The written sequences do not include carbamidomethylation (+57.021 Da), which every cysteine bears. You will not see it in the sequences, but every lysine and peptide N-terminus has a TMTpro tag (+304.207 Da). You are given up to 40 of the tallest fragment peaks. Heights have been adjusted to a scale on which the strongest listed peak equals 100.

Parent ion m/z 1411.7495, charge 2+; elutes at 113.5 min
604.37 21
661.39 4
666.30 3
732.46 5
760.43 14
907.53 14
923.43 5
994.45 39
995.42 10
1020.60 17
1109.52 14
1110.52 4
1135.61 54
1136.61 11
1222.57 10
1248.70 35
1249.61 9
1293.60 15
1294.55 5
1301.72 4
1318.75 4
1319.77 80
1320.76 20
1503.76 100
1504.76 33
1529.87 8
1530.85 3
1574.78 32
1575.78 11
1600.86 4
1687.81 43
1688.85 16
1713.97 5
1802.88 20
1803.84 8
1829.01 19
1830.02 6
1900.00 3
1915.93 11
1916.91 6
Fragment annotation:
  604.37 b3
  661.39 b4
  666.30 y6
  732.46 a5
  760.43 b5
  907.53 b6
  923.43 y9
  994.45 y10
  995.42 y10 iso1
  1020.60 b7
  1109.52 y11
  1110.52 y11 iso1
  1135.61 b8
  1136.61 b8 iso1
  1222.57 y12
  1248.70 b9
  1249.61 b9 iso1
  1293.60 y13
  1294.55 y13 iso1
  1301.72 b10-18
  1319.77 b10
  1320.76 b10 iso1
  1503.76 y15
  1504.76 y15 iso1
  1529.87 b12
  1530.85 b12 iso1
  1574.78 y16
  1575.78 y16 iso1
  1600.86 b13
  1687.81 y17
  1688.85 y17 iso1
  1713.97 b14
  1802.88 y18
  1803.84 y18 iso1
  1829.01 b15
  1830.02 b15 iso1
  1900.00 b16
  1915.93 y19
  1916.91 y19 iso1
Best candidate: ALDGVFLDLAPIALDAGAEFDSAAR
Reliability: 0.99
Mods: only the fixed ones; Molecular formula: C121[13C]7H201N29[15N]2O40; Monoisotopic mass: 2821.4823 Da; Explained intensity: 99%; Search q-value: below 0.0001; Protein: Methylmalonyl-CoA mutase (KY5_0405, A0A291Q1M1); Location: 138-162; Neutral mass: 2821.484 Da; Stretches of unproven order: A1-D3, P11-I12, G17-E19, F20-R25

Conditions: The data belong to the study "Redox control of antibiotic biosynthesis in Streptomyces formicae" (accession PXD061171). Sampled organism(s): Streptomyces formicae. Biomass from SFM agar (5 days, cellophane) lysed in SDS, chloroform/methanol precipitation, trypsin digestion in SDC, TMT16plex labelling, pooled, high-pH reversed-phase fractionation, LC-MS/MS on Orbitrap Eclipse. Sample details: material: whole-cell biomass; medium: SFM agar; time: 5 days growth. The protein sample was treated with trypsin for digestion. Acquisition details: instrument Orbitrap Eclipse, fragmentation CID. Fragment masses are of low resolution, good to about 0.5 m/z.